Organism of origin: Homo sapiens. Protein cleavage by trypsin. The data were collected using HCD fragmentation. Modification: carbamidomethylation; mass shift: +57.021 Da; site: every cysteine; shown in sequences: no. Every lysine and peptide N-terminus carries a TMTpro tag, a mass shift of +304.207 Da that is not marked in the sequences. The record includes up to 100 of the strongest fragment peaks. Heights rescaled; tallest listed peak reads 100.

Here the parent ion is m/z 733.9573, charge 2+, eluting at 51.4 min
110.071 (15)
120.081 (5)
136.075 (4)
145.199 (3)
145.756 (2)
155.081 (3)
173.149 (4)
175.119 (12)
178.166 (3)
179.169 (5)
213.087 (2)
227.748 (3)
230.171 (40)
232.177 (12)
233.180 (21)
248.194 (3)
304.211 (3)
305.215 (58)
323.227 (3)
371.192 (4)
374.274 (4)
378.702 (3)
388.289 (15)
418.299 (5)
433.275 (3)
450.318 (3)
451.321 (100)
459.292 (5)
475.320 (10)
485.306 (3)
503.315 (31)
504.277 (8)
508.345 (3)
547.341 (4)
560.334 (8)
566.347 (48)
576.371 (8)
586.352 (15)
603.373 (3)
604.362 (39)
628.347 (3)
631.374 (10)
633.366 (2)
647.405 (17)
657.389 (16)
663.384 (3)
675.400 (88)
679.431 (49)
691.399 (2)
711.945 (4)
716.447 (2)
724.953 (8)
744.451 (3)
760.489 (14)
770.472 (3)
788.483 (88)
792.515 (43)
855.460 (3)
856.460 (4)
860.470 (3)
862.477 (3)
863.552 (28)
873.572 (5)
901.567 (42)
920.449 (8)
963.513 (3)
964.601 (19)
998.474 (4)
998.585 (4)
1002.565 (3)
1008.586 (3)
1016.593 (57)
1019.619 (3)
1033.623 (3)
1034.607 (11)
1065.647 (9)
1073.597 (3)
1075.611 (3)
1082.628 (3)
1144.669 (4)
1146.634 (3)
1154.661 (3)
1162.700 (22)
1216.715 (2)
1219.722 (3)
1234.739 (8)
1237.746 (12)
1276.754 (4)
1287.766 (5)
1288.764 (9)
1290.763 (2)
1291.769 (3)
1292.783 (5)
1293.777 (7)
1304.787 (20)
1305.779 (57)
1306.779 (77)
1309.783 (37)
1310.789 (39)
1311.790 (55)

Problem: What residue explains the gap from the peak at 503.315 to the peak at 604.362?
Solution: With a residue mass of 101.048, threonine (T) matches the gap of 101.047.

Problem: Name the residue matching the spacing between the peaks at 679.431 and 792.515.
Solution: The gap is 113.084, which matches leucine or isoleucine (L/I), residue mass 113.084.

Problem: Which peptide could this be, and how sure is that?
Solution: PTTALLDK - probable

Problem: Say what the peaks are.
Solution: y1 (451.32), y2 (566.35), y3 (679.43), y4 (792.52), y5 (863.55), y6 (964.60), y7 (1065.65), b2 (503.32), b3 (604.36), b4 (675.40), b5 (788.48), b6 (901.57), b7 (1016.59), b2-18 (485.31), b3-18 (586.35), b4-18 (657.39), b5-18 (770.47), b7-18 (998.59), a1 (374.27), a2 (475.32), a3 (576.37), a4 (647.41), a5 (760.49), a6 (873.57), precursor-18^2 (724.95), tag ion (305.22)

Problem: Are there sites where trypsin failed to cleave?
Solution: None.

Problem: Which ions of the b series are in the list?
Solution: b2, b3, b4, b5, b6 and b7.

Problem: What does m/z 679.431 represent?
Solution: The annotation at m/z 679.431 is y3, which stands for the last 3 residues (LDK), charge 1+.